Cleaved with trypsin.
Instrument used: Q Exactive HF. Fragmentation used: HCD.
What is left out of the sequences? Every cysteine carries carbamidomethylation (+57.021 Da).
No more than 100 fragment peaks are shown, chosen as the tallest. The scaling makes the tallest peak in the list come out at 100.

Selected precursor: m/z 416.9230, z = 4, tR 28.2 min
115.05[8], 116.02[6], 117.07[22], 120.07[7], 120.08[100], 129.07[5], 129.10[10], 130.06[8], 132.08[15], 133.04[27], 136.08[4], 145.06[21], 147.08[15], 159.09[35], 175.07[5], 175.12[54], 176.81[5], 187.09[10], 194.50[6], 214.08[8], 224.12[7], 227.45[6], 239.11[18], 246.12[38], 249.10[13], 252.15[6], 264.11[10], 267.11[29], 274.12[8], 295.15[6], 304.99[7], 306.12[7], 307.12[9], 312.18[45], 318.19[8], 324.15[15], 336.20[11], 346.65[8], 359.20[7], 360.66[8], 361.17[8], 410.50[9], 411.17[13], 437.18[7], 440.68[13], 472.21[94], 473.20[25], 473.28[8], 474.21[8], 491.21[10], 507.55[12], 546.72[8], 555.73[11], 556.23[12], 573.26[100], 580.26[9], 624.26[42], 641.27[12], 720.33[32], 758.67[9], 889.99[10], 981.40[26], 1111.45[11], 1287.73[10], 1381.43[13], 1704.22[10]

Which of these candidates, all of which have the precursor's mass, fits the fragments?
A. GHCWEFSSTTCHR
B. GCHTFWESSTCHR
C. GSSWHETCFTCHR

Answer: C (GSSWHETCFTCHR). Looking at matched b and y ions, we get 5 for A, 5 for B and 14 for C.

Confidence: 99%
Peaks accounted for: 175.12 = y1+; 312.18 = y2+; 472.21 = y3+; 573.26 = y4+; 720.33 = y5+; 360.66 = y5++; 440.68 = y6++; 981.40 = y7+; 491.21 = y7++; 555.73 = y8++; 624.26 = y9++; 507.55 = y11+++; 145.06 = b2+; 546.72 = b9++; 295.15 = y2-NH3+; 556.23 = y4-NH3+; 214.08 = b3-H2O+; 117.07 = a2+; 147.08 = internal-SS-CO; 175.07 = internal-SS; 239.11 = internal-HE-CO; 246.12 = internal-SW-CO; 249.10 = internal-HE-H2O; 267.11 = internal-HE; 274.12 = internal-SW; 324.15 = internal-WH; 120.08 = immonium F; 133.04 = immonium C(cam); 159.09 = immonium W